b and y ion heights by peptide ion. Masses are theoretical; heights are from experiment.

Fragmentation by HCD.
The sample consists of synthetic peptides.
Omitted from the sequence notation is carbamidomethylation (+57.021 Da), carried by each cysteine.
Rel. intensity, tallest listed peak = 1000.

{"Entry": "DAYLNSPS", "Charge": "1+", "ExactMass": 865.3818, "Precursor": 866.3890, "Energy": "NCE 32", "ms2": [[187.071, 90, "b2"], [203.103, 720, "y2"], [290.135, 200, "y3"], [350.135, 1000, "b3"], [463.219, 150, "b4"], [577.262, 40, "b5"], [664.294, 110, "b6"]]}

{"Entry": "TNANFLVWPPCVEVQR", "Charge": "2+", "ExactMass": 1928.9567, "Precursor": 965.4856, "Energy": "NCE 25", "ms2": [[175.119, 10, "y1"], [216.098, 20, "b2"], [401.178, 20, "b4"], [492.750, 10, "y8++"], [548.246, 50, "b5"], [661.330, 60, "b6"], [760.399, 110, "b7"], [887.440, 50, "y7"], [946.478, 120, "b8"], [984.493, 1000, "y8"], [1043.531, 10, "b9"], [1170.572, 490, "y9"], [1269.641, 160, "y10"], [1382.725, 80, "y11"], [1529.793, 10, "y12"]]}

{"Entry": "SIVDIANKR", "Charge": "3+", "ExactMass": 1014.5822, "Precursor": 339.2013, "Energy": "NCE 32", "ms2": [[175.119, 310, "y1"], [201.123, 410, "b2"], [244.651, 50, "y4++"], [301.193, 270, "y5++"], [303.214, 100, "y2"], [358.706, 200, "y6++"], [408.240, 90, "y7++"], [417.257, 220, "y3"], [488.294, 1000, "y4"], [601.378, 570, "y5"], [716.405, 900, "y6"], [815.473, 40, "y7"]]}

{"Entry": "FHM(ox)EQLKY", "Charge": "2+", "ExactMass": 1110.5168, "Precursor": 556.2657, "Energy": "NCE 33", "ms2": [[182.081, 320, "y1"], [285.135, 1000, "b2"], [310.176, 470, "y2"], [345.139, 120, "b5++"], [423.260, 70, "y3"], [432.170, 150, "b3"], [465.729, 20, "b7++"], [482.731, 270, "y7++"], [551.319, 30, "y4"], [561.213, 170, "b4"], [680.361, 60, "y5"], [689.271, 380, "b5"], [802.355, 270, "b6"], [827.397, 170, "y6"], [930.450, 10, "b7"], [964.456, 20, "y7"]]}

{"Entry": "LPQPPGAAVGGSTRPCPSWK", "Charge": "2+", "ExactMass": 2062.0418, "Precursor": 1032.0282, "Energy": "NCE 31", "ms2": [[147.113, 20, "y1"], [211.144, 40, "b2"], [333.192, 10, "y2"], [339.203, 70, "b3"], [436.255, 40, "b4"], [517.277, 40, "y4"], [661.367, 10, "b7"], [765.878, 20, "y15++"], [774.360, 30, "y6"], [814.404, 90, "y16++"], [831.472, 10, "b9"], [862.930, 1000, "y17++"], [958.975, 20, "b19++"], [975.486, 60, "y19++"], [1031.509, 20, "y8"], [1032.547, 820, "b12"], [1118.541, 10, "y9"], [1175.563, 10, "y10"], [1232.584, 100, "y11"], [1331.652, 40, "y12"], [1402.690, 50, "y13"], [1473.727, 20, "y14"], [1530.748, 30, "y15"], [1546.779, 20, "b16"], [1627.801, 130, "y16"], [1724.854, 150, "y17"], [1852.912, 30, "y18"]]}

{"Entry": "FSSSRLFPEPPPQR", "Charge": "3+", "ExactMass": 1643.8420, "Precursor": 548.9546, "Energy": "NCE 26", "ms2": [[175.119, 10, "y1"], [235.108, 100, "b2"], [249.145, 70, "y4++"], [297.672, 810, "y5++"], [339.682, 20, "b6++"], [400.230, 100, "y3"], [410.719, 150, "y7++"], [413.216, 60, "b7++"], [461.743, 100, "b8++"], [497.283, 270, "y4"], [526.264, 110, "b9++"], [565.273, 30, "b5"], [574.790, 30, "b10++"], [594.336, 1000, "y5"], [662.362, 40, "y11++"], [678.357, 120, "b6"], [705.878, 490, "y12++"], [723.378, 60, "y6"], [749.394, 360, "y13++"], [820.431, 180, "y7"], [825.425, 470, "b7"], [1051.521, 370, "b9"]]}

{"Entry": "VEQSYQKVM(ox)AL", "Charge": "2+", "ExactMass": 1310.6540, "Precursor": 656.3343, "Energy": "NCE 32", "ms2": [[132.102, 310, "y1"], [203.139, 490, "y2"], [229.118, 1000, "b2"], [350.174, 400, "y3"], [357.177, 380, "b3"], [432.217, 60, "b7++"], [444.209, 150, "b4"], [449.243, 130, "y4"], [542.279, 70, "y9++"], [577.338, 650, "y5"], [705.396, 480, "y6"], [863.426, 190, "b7"], [868.460, 370, "y7"], [955.492, 710, "y8"], [962.494, 250, "b8"], [1083.550, 190, "y9"], [1109.530, 70, "b9"]]}

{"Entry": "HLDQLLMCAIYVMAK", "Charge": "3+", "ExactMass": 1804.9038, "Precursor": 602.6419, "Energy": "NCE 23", "ms2": [[147.113, 70, "y1"], [218.150, 90, "y2"], [304.164, 120, "b5++"], [349.190, 100, "y3"], [360.706, 370, "b6++"], [362.707, 60, "y6++"], [398.225, 40, "y7++"], [426.226, 210, "b7++"], [448.259, 140, "y4"], [478.241, 340, "y8++"], [494.236, 190, "b4"], [506.241, 90, "b8++"], [541.760, 140, "b9++"], [543.761, 340, "y9++"], [598.302, 90, "b10++"], [600.303, 60, "y10++"], [607.320, 740, "b5"], [611.322, 520, "y5"], [679.833, 80, "b11++"], [720.404, 1000, "b6"], [724.406, 450, "y6"], [729.368, 50, "b12++"], [795.443, 530, "y7"], [851.444, 390, "b7"], [955.474, 690, "y8"], [1011.475, 60, "b8"], [1082.512, 170, "b9"], [1086.514, 430, "y9"], [1195.596, 20, "b10"], [1199.599, 20, "y10"]]}

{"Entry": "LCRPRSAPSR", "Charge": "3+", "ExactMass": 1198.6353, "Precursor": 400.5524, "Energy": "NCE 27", "ms2": [[175.119, 306, "y1"], [180.106, 83, "y3++"], [215.624, 28, "y4++"], [274.122, 83, "b2"], [342.192, 306, "b5++"], [359.204, 361, "y3"], [385.717, 1000, "y7++"], [421.227, 250, "b7++"], [430.241, 278, "y4"], [463.768, 83, "y8++"], [513.269, 694, "b9++"], [517.273, 278, "y5"], [543.783, 111, "y9++"]]}

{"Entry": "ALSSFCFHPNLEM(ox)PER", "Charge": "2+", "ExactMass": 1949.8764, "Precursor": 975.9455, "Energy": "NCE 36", "ms2": [[175.119, 611, "y1"], [185.128, 556, "b2"], [272.160, 222, "b3"], [401.214, 611, "y3"], [506.261, 111, "b5"], [548.250, 222, "y4"], [666.292, 111, "b6"], [677.292, 111, "y5"], [904.419, 167, "y7"], [950.419, 444, "b8"], [1001.472, 1000, "y8"], [1138.531, 167, "y9"], [1161.515, 111, "b10"]]}

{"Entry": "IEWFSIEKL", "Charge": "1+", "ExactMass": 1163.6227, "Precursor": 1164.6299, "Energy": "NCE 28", "ms2": [[243.134, 240, "b2"], [260.197, 387, "y2"], [389.239, 360, "y3"], [429.213, 773, "b3"], [502.324, 360, "y4"], [576.282, 560, "b4"], [589.356, 1000, "y5"], [663.314, 867, "b5"], [736.424, 453, "y6"], [776.398, 413, "b6"], [905.440, 600, "b7"], [922.503, 947, "y7"], [1033.535, 293, "b8"], [1051.546, 320, "y8"]]}

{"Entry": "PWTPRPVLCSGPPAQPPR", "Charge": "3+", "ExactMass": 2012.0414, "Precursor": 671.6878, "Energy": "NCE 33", "ms2": [[175.119, 180, "y1"], [272.172, 20, "y2"], [284.139, 400, "b2"], [333.190, 70, "y6++"], [369.224, 250, "y3"], [381.716, 370, "y7++"], [385.187, 120, "b3"], [417.735, 20, "b7++"], [497.283, 70, "y4"], [568.320, 100, "y5"], [665.373, 680, "y6"], [762.426, 360, "y7"], [766.412, 30, "y14++"], [814.938, 590, "y15++"], [819.447, 190, "y8"], [834.462, 40, "b7"], [865.462, 1000, "y16++"], [906.479, 220, "y9"], [947.546, 90, "b8"], [958.502, 730, "y17++"], [1066.510, 90, "y10"], [1179.594, 30, "y11"], [1251.630, 200, "b11"], [1375.715, 90, "y13"]]}

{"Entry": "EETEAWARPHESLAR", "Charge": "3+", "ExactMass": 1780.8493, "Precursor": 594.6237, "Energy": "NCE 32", "ms2": [[175.119, 70, "y1"], [259.092, 100, "b2"], [356.690, 10, "y6++"], [360.140, 20, "b3"], [405.217, 40, "y7++"], [446.272, 80, "y4"], [483.267, 110, "y8++"], [518.786, 490, "y9++"], [575.315, 50, "y5"], [611.826, 850, "y10++"], [647.344, 1000, "y11++"], [711.865, 460, "y12++"], [712.374, 260, "y6"], [762.389, 780, "y13++"], [809.426, 130, "y7"], [826.911, 80, "y14++"]]}